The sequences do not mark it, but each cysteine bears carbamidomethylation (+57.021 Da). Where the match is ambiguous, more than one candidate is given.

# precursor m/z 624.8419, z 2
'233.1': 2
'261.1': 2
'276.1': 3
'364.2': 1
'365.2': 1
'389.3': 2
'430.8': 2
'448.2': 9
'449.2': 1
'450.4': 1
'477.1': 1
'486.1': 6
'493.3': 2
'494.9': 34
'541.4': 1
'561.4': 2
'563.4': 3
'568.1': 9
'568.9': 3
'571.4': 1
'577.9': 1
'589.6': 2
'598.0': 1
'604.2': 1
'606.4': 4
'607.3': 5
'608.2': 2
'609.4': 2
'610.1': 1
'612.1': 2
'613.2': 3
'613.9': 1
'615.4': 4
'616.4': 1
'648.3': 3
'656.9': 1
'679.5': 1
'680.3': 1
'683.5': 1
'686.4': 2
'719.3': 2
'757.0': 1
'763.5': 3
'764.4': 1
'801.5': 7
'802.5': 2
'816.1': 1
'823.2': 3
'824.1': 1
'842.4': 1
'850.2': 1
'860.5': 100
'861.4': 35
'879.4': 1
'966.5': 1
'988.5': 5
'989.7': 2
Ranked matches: {"LFKPSIDWSR": "99%"}
Mods: none; Molecular formula: C59H89N15O15; Precursor mass error: +2.4 ppm; Matched intensity: 74%; Source protein: Hydrophilic compounds import ATP-binding/permease protein BacA (bacA, P9WQI9); Protein positions: 5-14; Protein's organism: Mycobacterium tuberculosis; Measured neutral mass: 1247.669 Da; Order not fixed by the main ion series: S5-I6, W8-R10
Peak labels: y3 (448.2) | y4 (563.4) | y6 (763.5) | y7 (860.5) | y7(2+) (430.8) | y8 (988.5) | y8(2+) (494.9) | y9(2+) (568.1) | b2 (261.1) | b3 (389.3) | b7 (801.5) | a2 (233.1) | y3+i (449.2) | y6+i (764.4) | b7+i (802.5) | y7+i (861.4) | y8+i (989.7)

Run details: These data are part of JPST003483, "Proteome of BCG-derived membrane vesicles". Organism of origin: Mycobacterium tuberculosis variant bovis BCG. Experimental condition: strain: BCG; material: membrane vesicles; extract: SDS-PAGE in-gel tryptic digest. Enzyme used for proteolysis: trypsin. MS used: LTQ Orbitrap Velos Pro. Fragment tolerance: 0.5 m/z.